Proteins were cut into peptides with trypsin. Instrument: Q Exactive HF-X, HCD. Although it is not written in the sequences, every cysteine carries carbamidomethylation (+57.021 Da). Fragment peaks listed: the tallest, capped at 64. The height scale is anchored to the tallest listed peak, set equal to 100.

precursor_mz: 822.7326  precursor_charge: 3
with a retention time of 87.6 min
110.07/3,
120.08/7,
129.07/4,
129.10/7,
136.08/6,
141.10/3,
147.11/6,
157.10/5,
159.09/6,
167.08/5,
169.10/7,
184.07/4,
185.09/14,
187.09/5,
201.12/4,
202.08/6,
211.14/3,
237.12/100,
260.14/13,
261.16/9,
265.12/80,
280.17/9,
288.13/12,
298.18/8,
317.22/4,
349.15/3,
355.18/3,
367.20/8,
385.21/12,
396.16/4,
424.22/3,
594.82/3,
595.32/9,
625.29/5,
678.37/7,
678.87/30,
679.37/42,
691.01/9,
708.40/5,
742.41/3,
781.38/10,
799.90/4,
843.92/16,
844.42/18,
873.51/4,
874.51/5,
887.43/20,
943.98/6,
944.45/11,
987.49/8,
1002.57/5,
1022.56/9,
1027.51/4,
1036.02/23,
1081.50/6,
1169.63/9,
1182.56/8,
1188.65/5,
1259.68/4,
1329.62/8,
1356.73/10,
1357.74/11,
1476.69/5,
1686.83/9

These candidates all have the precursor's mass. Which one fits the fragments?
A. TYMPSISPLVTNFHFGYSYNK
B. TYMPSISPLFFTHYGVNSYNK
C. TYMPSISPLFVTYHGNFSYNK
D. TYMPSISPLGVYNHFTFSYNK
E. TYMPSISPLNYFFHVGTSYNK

B, peptide TYMPSISPLFFTHYGVNSYNK.

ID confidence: 99%
Explained peaks:
237.12	a2
265.12	b2
1036.02	y18++
887.43	y15++
844.42	y14++ 13C
843.92	y14++
185.09	int PS
385.21	int PSIS
944.45	y8
781.38	y7
1686.83	y14
280.17	int PSI-H2O
261.16	y2
691.01	y18+++
1329.62	y11
298.18	int PSI
987.49	y17++
1182.56	y10
129.10	y1-H2O
120.08	imm. F
147.11	y1
1081.50	y9
202.08	int NS
943.98	y16++
136.08	imm. Y
157.10	int GV
625.29	y5
1476.69	y12
167.08	int PS-H2O
184.07	int NS-H2O
1027.51	y18-NH3++
201.12	int SI
396.16	b3
211.14	int PL
110.07	imm. H
424.22	y3